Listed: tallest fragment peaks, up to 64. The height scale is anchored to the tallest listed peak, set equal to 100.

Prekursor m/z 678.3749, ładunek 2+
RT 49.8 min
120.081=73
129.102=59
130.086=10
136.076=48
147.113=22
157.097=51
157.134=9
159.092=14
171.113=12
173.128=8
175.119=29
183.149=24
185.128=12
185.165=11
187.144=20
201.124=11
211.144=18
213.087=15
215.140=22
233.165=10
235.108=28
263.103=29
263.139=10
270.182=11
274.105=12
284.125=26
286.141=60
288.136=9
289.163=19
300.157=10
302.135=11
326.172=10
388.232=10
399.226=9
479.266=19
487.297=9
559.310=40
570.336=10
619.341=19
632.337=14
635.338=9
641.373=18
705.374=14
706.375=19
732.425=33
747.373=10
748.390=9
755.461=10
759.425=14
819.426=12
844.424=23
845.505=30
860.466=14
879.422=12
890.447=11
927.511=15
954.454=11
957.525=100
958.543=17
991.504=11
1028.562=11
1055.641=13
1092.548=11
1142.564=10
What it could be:
1. GVELPTSLPN(+0.98)SLK, 95%
PTMs: deamidation on N10
Error: +0.6 ppm
Backbone bonds with an ion: 7 of 12
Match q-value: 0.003
Neutral mass: 1354.735 Da
Fragment assignments:
y_9: 957.53
b_3: 286.14
a_2: 129.10
b_2: 157.10
y_5: 559.31
y_1: 147.11
y_9²⁺: 479.27
y_7: 759.43
y_8: 860.47
b_10-H2O: 991.50
int. LPN(+0.98): 326.17
y_1-NH3: 130.09
b_4: 399.23

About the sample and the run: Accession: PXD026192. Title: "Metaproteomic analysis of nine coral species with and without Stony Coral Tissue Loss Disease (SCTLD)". Experimental condition: organism: Pseudodiploria clivosa; material: coral nubbin (tissue with skeleton). Digestion of the proteins employed trypsin. The instrument in this experiment was Orbitrap Fusion Lumos.